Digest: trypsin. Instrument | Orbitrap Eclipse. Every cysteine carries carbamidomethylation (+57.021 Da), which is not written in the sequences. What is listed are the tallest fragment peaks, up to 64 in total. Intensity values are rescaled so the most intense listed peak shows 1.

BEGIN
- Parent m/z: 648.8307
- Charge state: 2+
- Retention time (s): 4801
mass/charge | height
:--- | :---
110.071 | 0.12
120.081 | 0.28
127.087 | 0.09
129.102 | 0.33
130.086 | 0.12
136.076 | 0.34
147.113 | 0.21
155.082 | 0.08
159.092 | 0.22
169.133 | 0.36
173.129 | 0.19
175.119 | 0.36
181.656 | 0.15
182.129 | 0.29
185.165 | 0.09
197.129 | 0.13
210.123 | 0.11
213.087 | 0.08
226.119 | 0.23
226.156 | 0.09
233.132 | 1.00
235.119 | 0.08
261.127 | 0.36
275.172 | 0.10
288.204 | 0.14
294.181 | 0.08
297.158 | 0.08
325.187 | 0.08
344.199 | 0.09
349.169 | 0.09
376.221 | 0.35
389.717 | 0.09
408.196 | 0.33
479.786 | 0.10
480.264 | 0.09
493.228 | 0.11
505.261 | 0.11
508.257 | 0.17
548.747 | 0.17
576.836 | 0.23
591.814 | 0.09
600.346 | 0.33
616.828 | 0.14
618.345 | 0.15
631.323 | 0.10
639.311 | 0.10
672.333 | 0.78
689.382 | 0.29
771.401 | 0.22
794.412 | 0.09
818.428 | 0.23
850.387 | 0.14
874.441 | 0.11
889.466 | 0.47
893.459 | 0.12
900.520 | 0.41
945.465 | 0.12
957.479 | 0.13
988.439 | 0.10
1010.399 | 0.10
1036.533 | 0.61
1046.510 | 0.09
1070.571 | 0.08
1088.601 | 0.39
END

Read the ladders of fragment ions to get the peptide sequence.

Precursor (2+) at m/z 648.8307: neutral mass 1295.647 Da.

y series read C-terminus first; origin at water plus a proton (19.018):
y1 147.113: +128.095 = K
y2 275.172: +128.059 = Q
y3 376.221: +101.049 = T
y4 505.261: +129.040 = E
y5 618.345: +113.084 = L/I
y6 689.382: +71.037 = A
y7 818.428: +129.046 = E
y8 889.466: +71.038 = A
y9 1036.533: +147.067 = F
Gap between the last y ion and the whole peptide (MH+): 260.12 = a mass that would fit L/I + M(+15.99), or P + Y

b fragments, read from the N-terminus, starting with one proton (1.007):
b2 261.127: +260.120 = a mass that would fit L/I + M(+15.99), or P + Y
b3 408.196: +147.069 = F

These steps get as far as [260.120 Da]FAEALETQK, leaving the gaps open. L = Leu or Ile.

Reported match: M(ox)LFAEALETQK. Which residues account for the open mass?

M(ox)L weighs 260.119, for the gap of 260.120.
Calculated mass 1295.643 Da; observed 1295.647 Da.

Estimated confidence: secure
Annotated peaks: {"y1+ +K": 147.113, "y2+ +Q": 275.172, "y3+ +T": 376.221, "y4+ +E": 505.261, "y5+ +L": 618.345, "y6+ +A": 689.382, "y7+ +E": 818.428, "y8+ +A": 889.466, "y9+ +F": 1036.533, "b2+ +M(ox)L": 261.127, "b3+ +F": 408.196, "y1-H2O+": 129.102, "y1-NH3+": 130.086, "b2-CH4SO+": 197.129, "b3-CH4SO+": 344.199, "a2+": 233.132, "prec-CH4SO++": 616.828, "immonium F": 120.081}